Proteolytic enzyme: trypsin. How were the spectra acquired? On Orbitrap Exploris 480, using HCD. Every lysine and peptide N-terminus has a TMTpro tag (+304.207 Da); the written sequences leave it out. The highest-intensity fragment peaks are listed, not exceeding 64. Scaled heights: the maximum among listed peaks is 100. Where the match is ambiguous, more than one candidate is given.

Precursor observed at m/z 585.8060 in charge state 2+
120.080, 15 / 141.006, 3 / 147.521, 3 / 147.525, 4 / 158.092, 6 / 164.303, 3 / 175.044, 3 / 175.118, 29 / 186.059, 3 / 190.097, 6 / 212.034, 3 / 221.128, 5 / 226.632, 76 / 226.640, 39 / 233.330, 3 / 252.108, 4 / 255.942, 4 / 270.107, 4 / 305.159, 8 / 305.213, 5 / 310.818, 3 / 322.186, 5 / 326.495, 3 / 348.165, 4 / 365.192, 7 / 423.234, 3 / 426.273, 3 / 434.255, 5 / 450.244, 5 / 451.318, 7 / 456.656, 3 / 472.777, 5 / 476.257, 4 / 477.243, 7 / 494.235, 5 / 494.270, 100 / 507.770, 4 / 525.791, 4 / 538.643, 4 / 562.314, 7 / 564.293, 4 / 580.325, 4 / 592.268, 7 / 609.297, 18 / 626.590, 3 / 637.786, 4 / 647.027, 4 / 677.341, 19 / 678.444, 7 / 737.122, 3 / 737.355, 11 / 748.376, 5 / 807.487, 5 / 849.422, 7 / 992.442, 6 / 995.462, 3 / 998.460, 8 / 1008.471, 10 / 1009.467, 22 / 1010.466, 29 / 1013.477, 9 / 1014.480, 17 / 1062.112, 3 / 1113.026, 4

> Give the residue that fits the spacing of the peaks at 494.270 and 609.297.
They sit 115.027 apart, and that matches aspartate (D) (residue mass 115.027).

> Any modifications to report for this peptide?
No.

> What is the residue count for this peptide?
It contains 8 residues.

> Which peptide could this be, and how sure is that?
EGADATFR [confident, 99%]

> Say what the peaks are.
mz,ion
120.08,F immonium
158.09,y1-NH3
175.12,y1
305.16,y2-NH3
305.21,cleaved tag
322.19,y2
423.23,y3
434.26,b1
476.26,y4-H2O
477.24,y4-NH3
494.27,y4
562.31,b3
592.27,y5-NH3
609.30,y5
677.34,b4
737.36,y7
748.38,b5
849.42,b6